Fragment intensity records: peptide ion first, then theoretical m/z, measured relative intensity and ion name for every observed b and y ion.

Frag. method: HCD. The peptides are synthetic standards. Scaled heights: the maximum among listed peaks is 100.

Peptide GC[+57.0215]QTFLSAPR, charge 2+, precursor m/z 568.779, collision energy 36
175.119; 80 <y1>
218.059; 37 <b2>
272.172; 36 <y2>
343.209; 26 <y3>
430.241; 85 <y4>
543.325; 88 <y5>
690.393; 87 <y6>
791.441; 100 <y7>
919.500; 81 <y8>

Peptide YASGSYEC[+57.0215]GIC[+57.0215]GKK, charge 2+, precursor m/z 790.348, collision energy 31
147.113; 18 <y1>
235.108; 54 <b2>
275.208; 4 <y2>
322.140; 7 <b3>
332.229; 12 <y3>
492.260; 36 <y4>
557.755; 18 <y9++>
601.271; 18 <y10++>
605.344; 4 <y5>
629.781; 29 <y11++>
662.365; 29 <y6>
673.297; 100 <y12++>
708.816; 41 <y13++>
822.396; 53 <y7>
951.439; 58 <y8>
1114.502; 43 <y9>
1201.534; 26 <y10>
1258.555; 26 <y11>
1345.588; 54 <y12>

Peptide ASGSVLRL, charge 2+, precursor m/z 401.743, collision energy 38
132.102; 5 <y1>
159.076; 30 <b2>
250.681; 2 <y4++>
288.203; 50 <y2>
401.287; 76 <y3>
500.355; 39 <y4>
587.388; 36 <y5>
644.409; 100 <y6>
731.441; 46 <y7>

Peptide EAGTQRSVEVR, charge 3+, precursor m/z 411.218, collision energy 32
175.119; 33 <y1>
201.087; 2 <b2>
258.108; 1 <b3>
274.187; 27 <y2>
373.219; 22 <y6++>
403.230; 38 <y3>
437.249; 63 <y7++>
487.773; 24 <y8++>
502.298; 13 <y4>
516.283; 100 <y9++>
529.267; 1 <b10++>
551.802; 21 <y10++>
589.330; 17 <y5>
829.416; 3 <b8>

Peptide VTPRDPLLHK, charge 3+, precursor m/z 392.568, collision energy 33
147.113; 44 <y1>
201.123; 54 <b2>
284.172; 72 <y2>
304.200; 7 <y5++>
397.256; 21 <y3>
439.764; 2 <y7++>
488.290; 100 <y8++>
538.814; 24 <y9++>
569.304; 13 <b5>
607.393; 27 <y5>
722.420; 4 <y6>
779.441; 2 <b7>
892.525; 2 <b8>

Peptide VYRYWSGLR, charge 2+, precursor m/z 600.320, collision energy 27
175.119; 100 <y1>
263.139; 20 <b2>
345.224; 7 <y3>
419.240; 24 <b3>
432.257; 23 <y4>
456.722; 5 <b7++>
469.254; 21 <y7++>
550.785; 9 <y8++>
582.303; 25 <b4>
618.336; 41 <y5>
768.383; 24 <b5>
781.399; 84 <y6>
855.415; 19 <b6>
912.436; 31 <b7>
1025.520; 69 <b8>

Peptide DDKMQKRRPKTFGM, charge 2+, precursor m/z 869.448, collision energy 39
150.058; 7 <y1>
207.080; 6 <y2>
231.061; 4 <b2>
354.148; 4 <y3>
359.156; 7 <b3>
490.197; 10 <b4>
560.824; 3 <y9++>
583.291; 6 <y5>
618.255; 5 <b5>
624.853; 6 <y10++>
680.344; 15 <y6>
690.374; 3 <y11++>
754.421; 100 <y12++>
794.922; 8 <b13++>
811.935; 29 <y13++>
836.445; 13 <y7>

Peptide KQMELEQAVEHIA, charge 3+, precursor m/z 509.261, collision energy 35
203.139; 25 <y2>
257.161; 15 <b2>
259.126; 2 <b4++>
284.658; 15 <y5++>
315.668; 3 <b5++>
320.177; 5 <y6++>
340.198; 64 <y3>
380.189; 46 <b6++>
384.206; 3 <y7++>
388.201; 25 <b3>
444.218; 4 <b7++>
469.241; 63 <y4>
479.737; 4 <b8++>
517.244; 81 <b4>
568.309; 54 <y5>
630.328; 100 <b5>
639.346; 57 <y6>
662.322; 5 <b11++>
759.371; 46 <b6>
767.405; 10 <y7>
887.429; 14 <b7>
958.466; 6 <b8>
1186.577; 2 <b10>

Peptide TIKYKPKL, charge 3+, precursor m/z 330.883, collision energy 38
132.102; 22 <y1>
179.128; 6 <y3++>
215.139; 27 <b2>
260.197; 67 <y2>
357.250; 100 <y3>
388.755; 3 <y6++>
485.345; 17 <y4>
648.408; 13 <y5>
776.503; 5 <y6>

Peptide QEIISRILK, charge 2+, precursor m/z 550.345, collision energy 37
147.113; 35 <y1>
258.108; 34 <b2>
260.197; 13 <y2>
308.711; 1 <y5++>
364.208; 1 <b6++>
365.253; 11 <y6++>
371.193; 11 <b3>
373.281; 4 <y3>
420.751; 3 <b7++>
421.795; 6 <y7++>
477.293; 27 <b8++>
486.316; 1 <y8++>
529.382; 10 <y4>
616.414; 86 <y5>
727.410; 6 <b6>
729.498; 100 <y6>
840.494; 4 <b7>
842.582; 86 <y7>
953.578; 8 <b8>
971.625; 20 <y8>

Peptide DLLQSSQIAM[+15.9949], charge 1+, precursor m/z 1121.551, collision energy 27
166.053; 19 <y1>
229.118; 44 <b2>
237.090; 58 <y2>
342.202; 69 <b3>
350.174; 33 <y3>
470.261; 77 <b4>
478.233; 38 <y4>
557.293; 79 <b5>
565.265; 28 <y5>
644.325; 48 <b6>
652.297; 27 <y6>
772.384; 84 <b7>
780.356; 20 <y7>
885.468; 100 <b8>
893.440; 10 <y8>
956.505; 21 <b9>